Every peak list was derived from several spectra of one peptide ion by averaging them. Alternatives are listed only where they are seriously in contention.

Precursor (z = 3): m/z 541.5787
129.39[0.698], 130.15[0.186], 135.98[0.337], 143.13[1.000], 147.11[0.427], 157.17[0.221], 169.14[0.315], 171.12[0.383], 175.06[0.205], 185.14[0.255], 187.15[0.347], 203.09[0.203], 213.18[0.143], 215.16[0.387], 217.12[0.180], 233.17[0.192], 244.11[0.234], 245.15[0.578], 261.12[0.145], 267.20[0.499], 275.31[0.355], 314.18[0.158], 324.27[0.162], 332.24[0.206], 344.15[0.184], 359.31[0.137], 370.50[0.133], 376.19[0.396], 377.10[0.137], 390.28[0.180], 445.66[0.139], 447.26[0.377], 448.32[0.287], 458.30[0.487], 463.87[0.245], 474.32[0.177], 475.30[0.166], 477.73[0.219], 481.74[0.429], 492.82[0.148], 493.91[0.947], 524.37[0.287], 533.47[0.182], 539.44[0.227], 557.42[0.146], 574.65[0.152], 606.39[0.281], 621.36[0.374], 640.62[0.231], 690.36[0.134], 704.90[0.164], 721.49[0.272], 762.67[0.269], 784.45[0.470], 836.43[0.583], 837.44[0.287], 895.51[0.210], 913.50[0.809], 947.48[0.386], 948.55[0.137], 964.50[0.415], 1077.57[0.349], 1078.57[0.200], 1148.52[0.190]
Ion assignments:
- 147.11: y1
- 187.15: a2
- 215.16: b2
- 275.31: y2
- 344.15: b3
- 390.28: y3
- 539.44: y9^2
- 606.39: y5
- 640.62: y11^2
- 704.90: y12^2
- 721.49: y6
- 762.67: y13^2
- 836.43: y7
- 837.44: y7 13C
- 964.50: y8
- 1077.57: y9
- 1078.57: y9 13C
- 1148.52: y10
Possible identities:
  VDEMALQDDTDDKK (prob. 0.99)
Mods: none; Formula: C65H107N17O29S; Theoretical neutral mass: 1621.7141 Da; Matched intensity: 28%; Backbone bonds with an ion: 12 of 13; Residues whose order the peaks leave open: T10-D11

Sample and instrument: The sample was prepared from Zea mays. Ions fragmented via HCD. Fragment m/z values are accurate only to about 0.5.